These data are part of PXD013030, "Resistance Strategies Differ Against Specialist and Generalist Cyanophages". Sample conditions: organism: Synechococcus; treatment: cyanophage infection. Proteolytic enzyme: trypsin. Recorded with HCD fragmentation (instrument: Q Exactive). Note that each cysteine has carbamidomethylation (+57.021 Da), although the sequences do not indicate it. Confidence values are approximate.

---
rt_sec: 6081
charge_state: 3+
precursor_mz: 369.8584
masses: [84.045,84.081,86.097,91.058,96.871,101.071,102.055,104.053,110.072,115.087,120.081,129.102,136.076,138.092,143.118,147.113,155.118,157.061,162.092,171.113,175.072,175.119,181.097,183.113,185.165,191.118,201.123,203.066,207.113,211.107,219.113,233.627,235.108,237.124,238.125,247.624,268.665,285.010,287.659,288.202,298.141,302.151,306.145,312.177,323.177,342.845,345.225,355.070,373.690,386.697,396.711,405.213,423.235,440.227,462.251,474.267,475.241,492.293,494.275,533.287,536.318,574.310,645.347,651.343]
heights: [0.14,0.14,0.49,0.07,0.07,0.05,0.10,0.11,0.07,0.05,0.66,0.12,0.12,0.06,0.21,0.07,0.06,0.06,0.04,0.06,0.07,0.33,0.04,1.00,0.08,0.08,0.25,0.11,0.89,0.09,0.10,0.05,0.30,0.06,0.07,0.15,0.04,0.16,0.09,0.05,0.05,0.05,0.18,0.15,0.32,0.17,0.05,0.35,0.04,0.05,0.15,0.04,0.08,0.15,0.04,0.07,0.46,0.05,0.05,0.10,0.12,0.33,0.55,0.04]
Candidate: EVSFAVYHR
ID confidence: 0.99
Also possible: none
Mass error: +2.2 ppm; Matched intensity: 41%; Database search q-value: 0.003
Fragment matches:
E-H2O immonium: 84.045
a_1: 102.055
H immonium: 110.072
F immonium: 120.081
Y immonium: 136.076
y_1: 175.119
a_2: 201.123
b_2-H2O: 211.107
y_3++: 238.125
y_4++: 287.659
b_3-H2O: 298.141
internal SFA: 306.145
y_2: 312.177
y_5++: 323.177
y_6++: 396.711
internal VSFA: 405.213
y_7++: 440.227
y_3: 475.241
y_4: 574.310
y_5: 645.347